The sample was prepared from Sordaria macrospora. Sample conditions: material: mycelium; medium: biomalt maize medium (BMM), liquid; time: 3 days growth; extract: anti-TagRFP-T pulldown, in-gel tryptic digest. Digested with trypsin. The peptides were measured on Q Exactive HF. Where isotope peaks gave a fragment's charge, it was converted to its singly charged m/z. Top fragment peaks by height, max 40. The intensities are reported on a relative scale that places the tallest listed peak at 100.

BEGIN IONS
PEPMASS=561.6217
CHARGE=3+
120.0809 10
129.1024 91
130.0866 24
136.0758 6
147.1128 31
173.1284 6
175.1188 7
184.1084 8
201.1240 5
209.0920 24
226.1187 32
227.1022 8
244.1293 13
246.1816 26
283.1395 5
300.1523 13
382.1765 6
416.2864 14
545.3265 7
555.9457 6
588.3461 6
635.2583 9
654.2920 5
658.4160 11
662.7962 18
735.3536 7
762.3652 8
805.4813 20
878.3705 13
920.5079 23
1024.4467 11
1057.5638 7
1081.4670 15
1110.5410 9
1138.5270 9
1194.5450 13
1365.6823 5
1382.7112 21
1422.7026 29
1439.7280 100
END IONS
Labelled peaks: 147.1128 y1+, 246.1816 y2+, 416.2864 y4+, 545.3265 y5+, 658.4160 y6+, 805.4813 y7+, 920.5079 y8+, 1057.5638 y9+, 1382.7112 y12+, 1439.7280 y13+, 244.1293 b2+, 382.1765 b7++, 878.3705 b8+, 1138.5270 b10+, 662.7962 b12++, 129.1024 y1-H2O+, 130.0866 y1-NH3+, 1365.6823 y12-NH3+, 1422.7026 y13-NH3+, 226.1187 b2-H2O+, 227.1022 b2-NH3+, 283.1395 b3-H2O+, 654.2920 b12-NH3++, 555.9457 p-NH3+++, 120.0809 Imm-F
Putative peptide: DKGPNNHDFLEGIVK
Match confidence: very high
Other contenders: none
Modifications: none
Molecular formula: C74H115N21O24
Theoretical neutral mass: 1681.8424 Da
Matched intensity: 78%
Source protein: Band 7 domain-containing protein (SMACR_07504, A0A8S8ZGI3)
Location: 134-148
Species: Sordaria macrospora
Observed mass: 1681.843 Da
Residues the ladder does not order: D1-K2, P4-N6